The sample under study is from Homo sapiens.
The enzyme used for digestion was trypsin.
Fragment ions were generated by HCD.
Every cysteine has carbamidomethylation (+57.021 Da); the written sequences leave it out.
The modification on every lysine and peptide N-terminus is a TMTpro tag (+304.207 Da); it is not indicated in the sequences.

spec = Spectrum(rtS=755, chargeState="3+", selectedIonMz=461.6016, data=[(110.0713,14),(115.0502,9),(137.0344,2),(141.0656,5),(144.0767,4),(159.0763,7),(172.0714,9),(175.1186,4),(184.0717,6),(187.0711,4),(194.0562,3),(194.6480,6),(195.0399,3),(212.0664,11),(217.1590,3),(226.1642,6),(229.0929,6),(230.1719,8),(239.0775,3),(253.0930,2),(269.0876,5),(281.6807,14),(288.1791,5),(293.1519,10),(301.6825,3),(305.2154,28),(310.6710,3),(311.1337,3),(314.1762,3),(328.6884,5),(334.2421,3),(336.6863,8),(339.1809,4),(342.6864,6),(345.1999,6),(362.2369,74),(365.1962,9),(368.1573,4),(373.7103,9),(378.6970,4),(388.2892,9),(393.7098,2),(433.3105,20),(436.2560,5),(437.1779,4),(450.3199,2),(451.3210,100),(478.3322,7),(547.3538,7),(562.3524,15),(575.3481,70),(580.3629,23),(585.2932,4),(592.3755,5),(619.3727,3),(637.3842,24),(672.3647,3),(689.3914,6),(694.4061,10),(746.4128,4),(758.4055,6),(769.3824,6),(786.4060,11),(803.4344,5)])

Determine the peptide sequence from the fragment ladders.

Precursor record: m/z 461.6016 | charge 3+ | neutral mass 1381.783 Da.

The y series goes from the C-terminus, and its starting value is water plus a proton (19.018):
y1 451.3210: +432.3032 = K(+304.21)
y2 580.3629: +129.0419 = E
y3 637.3842: +57.0213 = G
y4 694.4061: +57.0219 = G
Mass difference, last y ion to MH+: 688.38 = an open gap

b fragments, read from the N-terminus, starting with one proton (1.007):
b1 362.2369: +361.2296 = G with the terminal +304.21
b3 575.3481: +213.1112 = a gap, perhaps G + R, or N + V
b4 689.3914: +114.0433 = N
b5 746.4128: +57.0214 = G
b6 803.4344: +57.0216 = G
MH+ - H2O - last b ion: 561.35 = a gap, perhaps E + K(+304.21)

Reading, N- to C-terminus: G[213.1112 Da]NGGEK (unresolved stretches are given as masses).

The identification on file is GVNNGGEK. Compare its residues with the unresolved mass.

213.1112 Da is VN, whose residues add up to 213.111.
Total: 1381.781 Da calculated, 1381.783 Da from the precursor.

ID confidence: firm
What each peak is: int. GG at 115.0502 | int. NG-CO at 144.0767 | int. GE-CO at 159.0763 | int. NG at 172.0714 | int. GE at 187.0711 | y1^2 at 226.1642 | int. NN at 229.0929 | y2-H2O^2 at 281.6807 | cleaved tag at 305.2154 | a1 at 334.2421 | b1 at 362.2369 | a2 at 433.3105 | y1 at 451.3210 | a3 at 547.3538 | y2-H2O at 562.3524 | b3 at 575.3481 | y2 at 580.3629 | y3-H2O at 619.3727 | y3 at 637.3842 | b4-NH3 at 672.3647 | b4 at 689.3914 | y4 at 694.4061 | b5 at 746.4128 | b6-NH3 at 786.4060 | b6 at 803.4344